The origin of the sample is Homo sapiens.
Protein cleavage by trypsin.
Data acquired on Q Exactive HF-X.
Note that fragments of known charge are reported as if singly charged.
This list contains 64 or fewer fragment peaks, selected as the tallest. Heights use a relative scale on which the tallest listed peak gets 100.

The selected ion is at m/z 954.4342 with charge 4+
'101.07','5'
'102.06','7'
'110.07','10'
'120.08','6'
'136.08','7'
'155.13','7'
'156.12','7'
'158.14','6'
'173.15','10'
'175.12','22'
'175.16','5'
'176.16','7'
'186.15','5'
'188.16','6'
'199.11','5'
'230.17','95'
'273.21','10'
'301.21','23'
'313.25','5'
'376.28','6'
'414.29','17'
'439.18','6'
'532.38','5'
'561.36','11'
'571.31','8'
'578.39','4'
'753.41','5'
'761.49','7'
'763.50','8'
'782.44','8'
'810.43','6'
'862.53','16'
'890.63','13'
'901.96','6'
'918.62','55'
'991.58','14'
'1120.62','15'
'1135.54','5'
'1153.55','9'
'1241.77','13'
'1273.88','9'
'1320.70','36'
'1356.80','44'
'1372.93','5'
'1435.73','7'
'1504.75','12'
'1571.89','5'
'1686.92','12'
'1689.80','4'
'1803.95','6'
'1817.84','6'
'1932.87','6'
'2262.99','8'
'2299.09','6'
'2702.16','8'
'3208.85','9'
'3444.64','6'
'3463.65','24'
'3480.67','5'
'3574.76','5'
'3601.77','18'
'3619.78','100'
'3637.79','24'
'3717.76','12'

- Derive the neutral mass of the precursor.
  A neutral mass of 3813.708 Da follows from (m/z − 1.00728) × 4.

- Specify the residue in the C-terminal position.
  R, arginine.

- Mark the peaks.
  175.12 is y1; 532.38 is y2; 862.53 is y5; 991.58 is y6; 1120.62 is y7; 1320.70 is y9; 1435.73 is y10; 301.21 is b1; 414.29 is b2; 561.36 is b3; 918.62 is b4; 1241.77 is b7; 1356.80 is b8; 1571.89 is b10; 1686.92 is b11; 1504.75 is y11-H3PO4; 273.21 is a1; 890.63 is a4; 439.18 is internal PPED; 101.07 is imm Q; 102.06 is imm E; 120.08 is imm F; 230.17 is cleaved tag

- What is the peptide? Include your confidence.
    [TMT6plex]-ALFK[TMT6plex]PPEDSQDDES[Phospho]DS[Phospho]DAEEEQTTK[TMT6plex]R (confidence 0.98)